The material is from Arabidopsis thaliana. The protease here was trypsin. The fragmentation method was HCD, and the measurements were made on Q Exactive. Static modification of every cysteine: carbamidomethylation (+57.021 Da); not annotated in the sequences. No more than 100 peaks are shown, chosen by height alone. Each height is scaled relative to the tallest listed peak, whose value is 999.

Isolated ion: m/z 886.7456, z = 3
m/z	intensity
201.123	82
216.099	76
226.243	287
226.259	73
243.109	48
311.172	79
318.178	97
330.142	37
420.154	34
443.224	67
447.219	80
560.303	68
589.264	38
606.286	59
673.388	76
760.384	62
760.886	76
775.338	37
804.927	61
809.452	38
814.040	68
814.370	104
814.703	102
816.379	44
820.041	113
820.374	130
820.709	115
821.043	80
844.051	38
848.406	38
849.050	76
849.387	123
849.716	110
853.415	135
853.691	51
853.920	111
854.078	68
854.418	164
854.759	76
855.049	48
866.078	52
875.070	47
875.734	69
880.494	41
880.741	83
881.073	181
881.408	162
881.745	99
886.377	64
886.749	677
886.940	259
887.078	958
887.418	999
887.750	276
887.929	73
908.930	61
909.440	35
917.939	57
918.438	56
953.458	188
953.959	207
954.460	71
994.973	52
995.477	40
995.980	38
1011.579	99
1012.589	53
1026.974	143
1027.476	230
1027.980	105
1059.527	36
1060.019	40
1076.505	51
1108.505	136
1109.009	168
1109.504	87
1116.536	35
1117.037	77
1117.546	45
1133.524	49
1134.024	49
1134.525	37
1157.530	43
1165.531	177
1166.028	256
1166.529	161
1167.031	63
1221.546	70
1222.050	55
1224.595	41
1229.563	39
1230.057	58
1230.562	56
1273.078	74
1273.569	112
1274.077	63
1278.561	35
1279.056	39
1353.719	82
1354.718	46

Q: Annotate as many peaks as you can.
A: 318.178 y3; 447.219 y4; 560.303 y5; 673.388 y6; 1011.579 y9; 760.384 y13^2+; 853.415 y15^2+; 917.939 y16^2+; 953.458 y17^2+; 1026.974 y18^2+; 1108.505 y19^2+; 1165.531 y20^2+; 1229.563 y21^2+; 820.041 y21^3+; 1273.078 y22^2+; 849.050 y22^3+; 201.123 b2; 443.224 b4; 606.286 b5; 908.930 y16-H2O^2+; 994.973 y18-CH4SO^2+; 1059.527 y19-H3PO4^2+; 1076.505 y19-CH4SO^2+; 1116.536 y20-H3PO4^2+; 1133.524 y20-CH4SO^2+; 311.172 b3-H2O; 589.264 b5-NH3; 775.338 b14-H3PO4^2+; 854.078 precursor-H3PO4^3+; 880.741 precursor-H2O^3+; 881.073 precursor-NH3^3+; 886.749 precursor^3+; 216.099 SQ internal; 243.109 QN internal; 330.142 SQN internal; 760.886 y13^2+ isotope; 820.374 y21^3+ isotope; 820.709 y21^3+ 2nd isotope; 821.043 y21^3+ 3rd isotope; 849.387 y22^3+ isotope; 849.716 y22^3+ 2nd isotope; 853.920 y15^2+ isotope; 854.418 precursor-H3PO4^3+ isotope; 854.759 precursor-H3PO4^3+ 2nd isotope; 881.408 precursor-NH3^3+ isotope; 881.745 precursor-NH3^3+ 2nd isotope; 887.078 precursor^3+ isotope; 887.418 precursor^3+ 2nd isotope; 887.750 precursor^3+ 3rd isotope; 918.438 y16^2+ isotope; 953.959 y17^2+ isotope; 954.460 y17^2+ 2nd isotope; 995.477 y18-CH4SO^2+ isotope; 995.980 y18-CH4SO^2+ 2nd isotope; 1012.589 y9 isotope; 1027.476 y18^2+ isotope; 1027.980 y18^2+ 2nd isotope; 1109.009 y19^2+ isotope; 1109.504 y19^2+ 2nd isotope; 1117.037 y20-H3PO4^2+ isotope; 1117.546 y20-H3PO4^2+ 2nd isotope; 1134.024 y20-CH4SO^2+ isotope; 1134.525 y20-CH4SO^2+ 2nd isotope; 1166.028 y20^2+ isotope; 1166.529 y20^2+ 2nd isotope; 1167.031 y20^2+ 3rd isotope; 1230.057 y21^2+ isotope; 1230.562 y21^2+ 2nd isotope; 1273.569 y22^2+ isotope; 1274.077 y22^2+ 2nd isotope

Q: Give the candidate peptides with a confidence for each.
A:
- ISQNYM[Oxidation]AEGEGQRS[Phospho]PQLLLEGNK - 0.99